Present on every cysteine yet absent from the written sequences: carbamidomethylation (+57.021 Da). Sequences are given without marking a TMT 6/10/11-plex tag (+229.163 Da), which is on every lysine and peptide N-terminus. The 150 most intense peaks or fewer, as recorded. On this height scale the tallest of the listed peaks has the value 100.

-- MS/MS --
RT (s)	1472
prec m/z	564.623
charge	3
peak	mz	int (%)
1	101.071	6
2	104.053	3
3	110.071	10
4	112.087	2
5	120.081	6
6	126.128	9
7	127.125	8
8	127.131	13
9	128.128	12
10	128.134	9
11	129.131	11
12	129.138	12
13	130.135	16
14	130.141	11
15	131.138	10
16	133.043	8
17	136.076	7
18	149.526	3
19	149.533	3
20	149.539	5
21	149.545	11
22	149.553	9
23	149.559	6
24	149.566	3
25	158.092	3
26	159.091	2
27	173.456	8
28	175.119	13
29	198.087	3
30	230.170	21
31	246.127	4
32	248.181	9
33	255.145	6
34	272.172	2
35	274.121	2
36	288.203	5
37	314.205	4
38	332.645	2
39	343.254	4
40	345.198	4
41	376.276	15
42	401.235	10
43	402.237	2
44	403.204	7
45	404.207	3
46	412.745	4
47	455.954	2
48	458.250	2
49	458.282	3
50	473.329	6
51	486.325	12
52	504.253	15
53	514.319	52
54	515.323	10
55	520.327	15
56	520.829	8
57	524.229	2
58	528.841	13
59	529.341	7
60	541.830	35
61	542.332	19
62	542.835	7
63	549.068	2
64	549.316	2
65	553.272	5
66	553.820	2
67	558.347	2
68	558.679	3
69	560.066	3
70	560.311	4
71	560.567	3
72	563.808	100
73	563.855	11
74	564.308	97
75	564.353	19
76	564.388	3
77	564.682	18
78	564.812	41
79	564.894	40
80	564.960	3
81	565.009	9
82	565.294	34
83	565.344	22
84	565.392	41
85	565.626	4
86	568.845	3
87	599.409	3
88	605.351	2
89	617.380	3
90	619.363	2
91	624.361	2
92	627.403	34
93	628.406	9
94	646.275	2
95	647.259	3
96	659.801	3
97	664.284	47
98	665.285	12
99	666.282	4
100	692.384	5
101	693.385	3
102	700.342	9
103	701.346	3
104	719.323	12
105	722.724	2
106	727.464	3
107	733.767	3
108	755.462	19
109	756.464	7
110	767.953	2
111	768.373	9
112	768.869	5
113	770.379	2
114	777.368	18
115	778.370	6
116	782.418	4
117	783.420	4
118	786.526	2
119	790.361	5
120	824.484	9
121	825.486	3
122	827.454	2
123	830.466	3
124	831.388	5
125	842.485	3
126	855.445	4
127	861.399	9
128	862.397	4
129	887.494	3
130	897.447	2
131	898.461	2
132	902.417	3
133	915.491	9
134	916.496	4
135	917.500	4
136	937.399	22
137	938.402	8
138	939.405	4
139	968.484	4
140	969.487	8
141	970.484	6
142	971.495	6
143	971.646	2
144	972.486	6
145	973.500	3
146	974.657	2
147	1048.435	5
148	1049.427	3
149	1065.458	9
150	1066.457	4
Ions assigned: y1 (175.119), y4 (403.204), y5 (504.253), y6 (664.284), y6(2+) (332.645), y7 (777.368), y8 (937.399), y9 (1065.458), b2 (401.235), b3 (514.319), b4 (627.403), b5 (755.462), b6 (915.491), y1-NH3 (158.092), y6-H2O (646.275), y6-NH3 (647.259), y9-NH3 (1048.435), y9-H2O(2+) (524.229), b6-NH3 (898.461), a3 (486.325), a4 (599.409), a5 (727.464), a6 (887.494), immonium Q (101.071), immonium R-NH3 (112.087), immonium C(cam) (133.043), intact tag (230.170), reporter ion (126.128), reporter ion (127.125), reporter ion (127.131), reporter ion (128.128), reporter ion (128.134), reporter ion (129.131), reporter ion (129.138), reporter ion (130.135), reporter ion (130.141), reporter ion (131.138), b2 isotope (402.237), y4 isotope (404.207), b3 isotope (515.323), b4 isotope (628.406), y6 isotope (665.285), y6 2nd isotope (666.282), b5 isotope (756.464), y7 isotope (778.370), b6 isotope (916.496), y8 isotope (938.402), y8 2nd isotope (939.405), y9 isotope (1066.457)
Match: GNLLQCICTGNGR
ID confidence: 0.99
Modifications: only the fixed ones
Chemical formula: C65[13C]4H119N22[15N]O22S2
Explained intensity: 36%
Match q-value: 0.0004
Protein match: Fibronectin (FN1, P02751)
Measured neutral mass: 1690.847 Da
Order not fixed by the main ion series: G1-N2, G10-G12
Looks chimeric with: EMNDAAMFYTNR, charge 3, m/z 564.60; its peaks: y4 (553.272), y5 (700.342), b4 (719.323), b5 (790.361), y6 (831.388), b6 (861.399), y7 (902.417)

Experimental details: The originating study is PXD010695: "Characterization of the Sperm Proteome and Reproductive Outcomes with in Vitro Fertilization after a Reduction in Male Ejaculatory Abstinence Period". The biological material was derived from Homo sapiens. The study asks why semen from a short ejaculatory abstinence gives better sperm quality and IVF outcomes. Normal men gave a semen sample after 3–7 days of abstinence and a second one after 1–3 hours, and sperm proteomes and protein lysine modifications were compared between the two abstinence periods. The sample: material: sperm from semen; clinical group: normal. Enzyme used for proteolysis: trypsin. Instrument: Orbitrap Fusion (fragmentation by HCD).